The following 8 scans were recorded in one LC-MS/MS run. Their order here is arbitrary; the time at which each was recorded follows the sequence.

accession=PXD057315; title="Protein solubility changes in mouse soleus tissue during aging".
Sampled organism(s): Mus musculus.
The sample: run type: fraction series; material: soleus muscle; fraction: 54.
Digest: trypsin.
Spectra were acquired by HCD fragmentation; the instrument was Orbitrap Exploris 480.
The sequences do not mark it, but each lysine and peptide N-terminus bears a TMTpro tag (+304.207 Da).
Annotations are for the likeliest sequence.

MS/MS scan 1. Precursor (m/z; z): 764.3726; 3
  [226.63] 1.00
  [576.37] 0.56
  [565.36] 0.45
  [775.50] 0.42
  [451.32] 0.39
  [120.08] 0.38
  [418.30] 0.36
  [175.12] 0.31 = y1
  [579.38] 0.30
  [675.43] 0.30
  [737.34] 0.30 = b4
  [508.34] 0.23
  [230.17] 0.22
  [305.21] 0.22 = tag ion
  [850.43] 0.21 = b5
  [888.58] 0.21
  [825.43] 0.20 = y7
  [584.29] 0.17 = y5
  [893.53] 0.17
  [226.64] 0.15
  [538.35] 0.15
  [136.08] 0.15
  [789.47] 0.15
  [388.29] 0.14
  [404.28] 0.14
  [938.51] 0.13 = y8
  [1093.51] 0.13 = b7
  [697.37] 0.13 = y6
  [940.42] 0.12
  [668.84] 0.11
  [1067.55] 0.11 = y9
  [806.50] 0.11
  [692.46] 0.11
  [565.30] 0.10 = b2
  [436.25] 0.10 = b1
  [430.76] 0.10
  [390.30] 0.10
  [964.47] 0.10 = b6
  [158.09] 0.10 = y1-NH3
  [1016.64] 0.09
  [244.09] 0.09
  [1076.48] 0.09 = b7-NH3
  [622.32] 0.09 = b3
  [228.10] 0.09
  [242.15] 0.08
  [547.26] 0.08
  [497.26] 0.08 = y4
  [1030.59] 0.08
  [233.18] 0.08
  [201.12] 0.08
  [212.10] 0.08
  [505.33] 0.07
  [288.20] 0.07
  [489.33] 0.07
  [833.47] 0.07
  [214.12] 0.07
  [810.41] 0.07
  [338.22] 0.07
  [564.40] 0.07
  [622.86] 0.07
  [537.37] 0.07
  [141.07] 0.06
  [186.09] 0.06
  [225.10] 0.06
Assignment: MEGDLNEMEIQLSHANR (confidence 99%)
Elution time: 89.9 minutes

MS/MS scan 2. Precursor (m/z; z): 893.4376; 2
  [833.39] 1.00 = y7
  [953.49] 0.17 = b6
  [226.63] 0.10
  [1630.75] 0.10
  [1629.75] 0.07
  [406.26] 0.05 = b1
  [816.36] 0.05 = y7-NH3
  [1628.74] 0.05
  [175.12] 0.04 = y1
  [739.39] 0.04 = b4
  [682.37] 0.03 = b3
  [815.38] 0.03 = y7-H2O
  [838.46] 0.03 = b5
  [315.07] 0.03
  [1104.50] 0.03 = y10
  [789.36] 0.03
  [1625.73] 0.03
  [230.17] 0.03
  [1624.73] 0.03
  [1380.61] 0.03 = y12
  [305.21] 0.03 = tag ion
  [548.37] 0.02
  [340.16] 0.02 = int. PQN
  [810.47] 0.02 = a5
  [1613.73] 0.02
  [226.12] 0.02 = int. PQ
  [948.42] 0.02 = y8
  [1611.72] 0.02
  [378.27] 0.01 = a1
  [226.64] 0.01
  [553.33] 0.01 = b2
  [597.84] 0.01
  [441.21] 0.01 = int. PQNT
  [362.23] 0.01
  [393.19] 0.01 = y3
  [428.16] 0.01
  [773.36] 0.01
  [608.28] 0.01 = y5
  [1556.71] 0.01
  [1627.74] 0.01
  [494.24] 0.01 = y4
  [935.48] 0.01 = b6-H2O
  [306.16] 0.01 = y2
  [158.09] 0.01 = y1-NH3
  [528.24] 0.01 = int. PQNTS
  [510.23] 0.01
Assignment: TFEGVDPQNTSMR (confidence 99%)
Elution time: 67.8 minutes

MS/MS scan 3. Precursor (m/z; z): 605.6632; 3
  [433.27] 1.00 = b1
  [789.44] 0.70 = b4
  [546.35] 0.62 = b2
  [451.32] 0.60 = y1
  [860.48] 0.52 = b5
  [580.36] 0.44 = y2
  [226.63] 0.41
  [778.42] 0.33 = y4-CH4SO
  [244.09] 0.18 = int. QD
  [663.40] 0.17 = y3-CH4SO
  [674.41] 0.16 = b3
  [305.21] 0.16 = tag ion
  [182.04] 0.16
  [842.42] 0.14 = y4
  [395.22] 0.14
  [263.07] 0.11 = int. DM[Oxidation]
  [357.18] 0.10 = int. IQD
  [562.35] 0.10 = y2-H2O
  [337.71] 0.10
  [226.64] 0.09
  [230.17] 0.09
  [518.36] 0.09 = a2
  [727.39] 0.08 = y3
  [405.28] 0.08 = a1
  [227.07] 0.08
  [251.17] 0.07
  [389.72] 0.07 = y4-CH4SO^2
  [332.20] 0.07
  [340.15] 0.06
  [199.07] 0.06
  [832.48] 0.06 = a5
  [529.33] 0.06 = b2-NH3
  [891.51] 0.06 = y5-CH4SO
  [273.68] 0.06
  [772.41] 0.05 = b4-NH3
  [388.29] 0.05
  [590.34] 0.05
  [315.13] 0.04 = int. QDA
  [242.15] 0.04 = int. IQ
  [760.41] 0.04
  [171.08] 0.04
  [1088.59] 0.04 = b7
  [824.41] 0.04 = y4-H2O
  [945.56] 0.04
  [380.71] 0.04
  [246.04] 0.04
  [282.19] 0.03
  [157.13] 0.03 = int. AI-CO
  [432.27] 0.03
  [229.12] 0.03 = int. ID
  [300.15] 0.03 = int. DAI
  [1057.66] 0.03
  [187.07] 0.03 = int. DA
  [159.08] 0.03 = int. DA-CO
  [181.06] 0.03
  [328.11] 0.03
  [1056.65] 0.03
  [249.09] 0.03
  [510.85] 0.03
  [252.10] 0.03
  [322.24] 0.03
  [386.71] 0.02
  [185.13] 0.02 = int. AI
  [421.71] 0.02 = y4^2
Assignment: QIQDAIDM[Oxidation]EK (confidence 99%)
Elution time: 80.7 minutes

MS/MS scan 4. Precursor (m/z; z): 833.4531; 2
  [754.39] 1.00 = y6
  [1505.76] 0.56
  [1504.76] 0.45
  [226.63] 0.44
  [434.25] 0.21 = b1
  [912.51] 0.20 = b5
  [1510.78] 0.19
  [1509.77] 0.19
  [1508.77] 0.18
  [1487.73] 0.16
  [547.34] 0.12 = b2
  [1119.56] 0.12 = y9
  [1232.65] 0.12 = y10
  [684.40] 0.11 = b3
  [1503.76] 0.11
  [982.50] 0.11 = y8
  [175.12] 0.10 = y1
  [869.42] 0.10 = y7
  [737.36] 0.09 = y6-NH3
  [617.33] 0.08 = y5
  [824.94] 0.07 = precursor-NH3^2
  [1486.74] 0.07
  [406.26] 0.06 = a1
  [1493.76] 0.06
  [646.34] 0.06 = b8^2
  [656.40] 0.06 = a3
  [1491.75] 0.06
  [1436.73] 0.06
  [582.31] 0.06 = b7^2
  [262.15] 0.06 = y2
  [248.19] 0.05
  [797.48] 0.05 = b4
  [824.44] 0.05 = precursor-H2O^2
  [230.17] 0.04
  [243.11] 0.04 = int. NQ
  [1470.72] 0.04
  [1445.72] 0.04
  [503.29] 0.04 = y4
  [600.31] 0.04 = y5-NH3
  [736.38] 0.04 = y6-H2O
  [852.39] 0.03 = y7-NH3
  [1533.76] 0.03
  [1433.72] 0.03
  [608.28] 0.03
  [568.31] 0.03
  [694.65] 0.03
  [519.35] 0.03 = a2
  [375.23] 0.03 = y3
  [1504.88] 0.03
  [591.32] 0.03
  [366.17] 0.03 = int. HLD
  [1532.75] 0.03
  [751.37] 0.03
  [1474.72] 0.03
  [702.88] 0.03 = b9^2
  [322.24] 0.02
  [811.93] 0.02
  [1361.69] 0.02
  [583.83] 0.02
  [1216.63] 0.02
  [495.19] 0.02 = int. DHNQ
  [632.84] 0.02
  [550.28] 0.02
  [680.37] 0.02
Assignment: ELHLDHNQISR (confidence 99%)
Elution time: 34.0 minutes

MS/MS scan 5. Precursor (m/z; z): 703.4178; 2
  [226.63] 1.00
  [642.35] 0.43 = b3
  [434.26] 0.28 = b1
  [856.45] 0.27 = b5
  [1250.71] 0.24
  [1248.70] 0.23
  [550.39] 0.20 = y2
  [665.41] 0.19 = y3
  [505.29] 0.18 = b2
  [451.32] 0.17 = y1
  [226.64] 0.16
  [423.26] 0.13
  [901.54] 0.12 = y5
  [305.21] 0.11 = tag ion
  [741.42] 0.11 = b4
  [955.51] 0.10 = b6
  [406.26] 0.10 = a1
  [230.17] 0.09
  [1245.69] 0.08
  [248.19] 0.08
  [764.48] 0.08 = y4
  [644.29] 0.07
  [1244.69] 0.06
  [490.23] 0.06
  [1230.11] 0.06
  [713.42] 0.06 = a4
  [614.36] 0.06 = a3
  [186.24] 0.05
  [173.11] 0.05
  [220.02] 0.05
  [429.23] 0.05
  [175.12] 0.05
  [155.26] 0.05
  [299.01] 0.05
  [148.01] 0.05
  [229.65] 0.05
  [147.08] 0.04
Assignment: EAHVDVK (confidence 99%)
Elution time: 30.1 minutes

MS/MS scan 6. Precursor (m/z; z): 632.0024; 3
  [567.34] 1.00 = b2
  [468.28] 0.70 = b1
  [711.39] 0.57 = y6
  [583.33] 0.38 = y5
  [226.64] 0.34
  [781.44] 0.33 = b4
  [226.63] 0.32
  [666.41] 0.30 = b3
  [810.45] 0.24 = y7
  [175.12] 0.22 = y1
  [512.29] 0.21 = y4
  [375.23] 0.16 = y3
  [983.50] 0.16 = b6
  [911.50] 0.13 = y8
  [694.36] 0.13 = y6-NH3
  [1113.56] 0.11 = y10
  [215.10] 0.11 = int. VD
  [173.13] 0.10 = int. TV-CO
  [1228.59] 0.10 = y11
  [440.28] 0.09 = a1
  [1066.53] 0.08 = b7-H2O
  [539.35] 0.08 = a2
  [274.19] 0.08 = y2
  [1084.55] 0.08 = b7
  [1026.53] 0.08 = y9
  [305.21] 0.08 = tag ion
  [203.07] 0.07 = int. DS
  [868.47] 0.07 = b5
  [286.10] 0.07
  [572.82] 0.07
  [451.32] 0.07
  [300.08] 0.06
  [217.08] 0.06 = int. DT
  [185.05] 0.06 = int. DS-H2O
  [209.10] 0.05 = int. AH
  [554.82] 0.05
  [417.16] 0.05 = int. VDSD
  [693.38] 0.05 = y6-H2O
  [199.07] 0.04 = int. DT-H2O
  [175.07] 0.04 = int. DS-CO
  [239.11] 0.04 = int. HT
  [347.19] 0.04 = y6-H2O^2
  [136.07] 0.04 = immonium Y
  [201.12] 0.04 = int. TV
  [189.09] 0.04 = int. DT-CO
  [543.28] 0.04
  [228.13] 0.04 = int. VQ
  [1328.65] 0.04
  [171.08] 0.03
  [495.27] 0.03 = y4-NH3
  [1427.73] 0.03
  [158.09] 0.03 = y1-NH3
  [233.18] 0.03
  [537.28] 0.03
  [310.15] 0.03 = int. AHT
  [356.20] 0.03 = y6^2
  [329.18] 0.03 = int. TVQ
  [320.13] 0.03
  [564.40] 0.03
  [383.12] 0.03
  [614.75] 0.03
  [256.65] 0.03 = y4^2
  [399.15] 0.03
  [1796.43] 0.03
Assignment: YVVDSDTVQAHTVR (confidence 99%)
Elution time: 54.3 minutes

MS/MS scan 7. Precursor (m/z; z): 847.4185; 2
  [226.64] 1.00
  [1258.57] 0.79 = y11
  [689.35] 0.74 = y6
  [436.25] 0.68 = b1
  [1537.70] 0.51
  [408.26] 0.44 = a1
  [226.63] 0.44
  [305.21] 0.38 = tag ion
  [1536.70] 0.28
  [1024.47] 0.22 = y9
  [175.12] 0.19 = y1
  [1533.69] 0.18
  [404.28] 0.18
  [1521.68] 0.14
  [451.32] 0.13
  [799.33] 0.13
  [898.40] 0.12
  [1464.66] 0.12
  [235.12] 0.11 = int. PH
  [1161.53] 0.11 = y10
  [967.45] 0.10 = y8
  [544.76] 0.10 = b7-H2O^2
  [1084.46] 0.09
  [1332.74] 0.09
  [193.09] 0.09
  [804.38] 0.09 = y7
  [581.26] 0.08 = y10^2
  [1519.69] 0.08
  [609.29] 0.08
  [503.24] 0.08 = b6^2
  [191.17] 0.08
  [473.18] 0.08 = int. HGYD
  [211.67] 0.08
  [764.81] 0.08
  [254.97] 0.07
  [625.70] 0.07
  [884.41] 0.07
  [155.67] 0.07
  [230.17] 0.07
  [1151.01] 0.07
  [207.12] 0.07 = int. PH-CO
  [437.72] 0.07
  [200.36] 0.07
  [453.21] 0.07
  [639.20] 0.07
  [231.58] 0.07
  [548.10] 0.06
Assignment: MPHGYDTQVGER (confidence 99%)
Elution time: 39.2 minutes

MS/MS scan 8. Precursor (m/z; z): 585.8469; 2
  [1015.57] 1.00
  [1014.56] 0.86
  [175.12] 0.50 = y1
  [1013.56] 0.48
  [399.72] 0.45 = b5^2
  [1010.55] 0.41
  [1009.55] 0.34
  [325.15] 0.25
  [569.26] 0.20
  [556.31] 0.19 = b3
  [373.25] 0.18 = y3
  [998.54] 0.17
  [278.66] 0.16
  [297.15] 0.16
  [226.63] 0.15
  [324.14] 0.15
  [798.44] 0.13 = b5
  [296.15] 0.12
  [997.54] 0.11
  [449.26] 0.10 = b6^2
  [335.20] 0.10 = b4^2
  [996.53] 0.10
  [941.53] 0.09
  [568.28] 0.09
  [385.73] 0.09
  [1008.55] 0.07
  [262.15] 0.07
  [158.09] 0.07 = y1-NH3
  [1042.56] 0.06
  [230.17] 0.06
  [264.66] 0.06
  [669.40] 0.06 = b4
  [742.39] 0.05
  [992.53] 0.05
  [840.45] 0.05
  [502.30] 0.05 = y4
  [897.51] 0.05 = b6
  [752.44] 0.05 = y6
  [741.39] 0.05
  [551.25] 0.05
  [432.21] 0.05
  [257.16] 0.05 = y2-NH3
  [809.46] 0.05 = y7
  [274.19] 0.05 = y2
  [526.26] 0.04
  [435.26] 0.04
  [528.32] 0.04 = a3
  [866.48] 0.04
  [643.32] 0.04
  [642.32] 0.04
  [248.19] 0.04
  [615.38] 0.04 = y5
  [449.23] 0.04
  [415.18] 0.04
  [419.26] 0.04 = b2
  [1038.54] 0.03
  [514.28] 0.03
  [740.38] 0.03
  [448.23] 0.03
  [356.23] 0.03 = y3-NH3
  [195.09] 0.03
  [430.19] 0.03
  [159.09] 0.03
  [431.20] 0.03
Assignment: GGHLEVVR (confidence 99%)
Elution time: 21.1 minutes